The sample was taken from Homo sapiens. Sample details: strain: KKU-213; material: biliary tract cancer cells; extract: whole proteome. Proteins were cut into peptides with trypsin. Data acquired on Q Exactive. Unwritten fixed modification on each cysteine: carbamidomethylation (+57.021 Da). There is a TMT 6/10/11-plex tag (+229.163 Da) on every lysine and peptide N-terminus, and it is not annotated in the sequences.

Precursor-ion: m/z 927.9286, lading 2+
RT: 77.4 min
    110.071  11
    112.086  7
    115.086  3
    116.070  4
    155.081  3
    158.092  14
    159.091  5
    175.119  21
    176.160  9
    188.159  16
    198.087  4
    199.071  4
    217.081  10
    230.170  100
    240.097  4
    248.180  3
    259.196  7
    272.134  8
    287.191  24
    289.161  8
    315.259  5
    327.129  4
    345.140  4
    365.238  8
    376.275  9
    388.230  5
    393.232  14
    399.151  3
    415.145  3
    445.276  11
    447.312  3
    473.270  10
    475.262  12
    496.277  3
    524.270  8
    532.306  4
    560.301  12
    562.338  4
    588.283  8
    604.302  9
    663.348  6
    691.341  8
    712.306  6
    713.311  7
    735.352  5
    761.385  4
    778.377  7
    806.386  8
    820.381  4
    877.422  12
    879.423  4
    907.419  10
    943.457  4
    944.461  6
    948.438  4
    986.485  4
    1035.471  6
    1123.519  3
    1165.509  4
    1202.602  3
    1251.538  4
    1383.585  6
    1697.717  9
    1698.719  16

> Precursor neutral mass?
1853.843 Da, from (m/z − 1.00728) × 2.

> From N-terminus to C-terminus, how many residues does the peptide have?
The peptide has 15 residues.

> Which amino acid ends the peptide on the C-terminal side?
R = arginine.

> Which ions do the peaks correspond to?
{"112.086": "immonium R-17", "158.092": "y1-17", "159.091": "immonium W", "175.119": "y1", "230.170": "whole tag", "259.196": "a1", "272.134": "y3-17", "287.191": "b1", "289.161": "y3", "327.129": "int. SEQ-18", "345.140": "int. SEQ", "388.230": "y4", "445.276": "a2", "473.270": "b2", "475.262": "y5", "532.306": "a3", "560.301": "b3", "604.302": "y6", "663.348": "a4", "691.341": "b4", "778.377": "b5", "820.381": "y8", "879.423": "a6", "907.419": "b6", "948.438": "y9", "1035.471": "b7", "1251.538": "b9"}

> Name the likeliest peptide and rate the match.
GWSMSEQSEESVGGR, high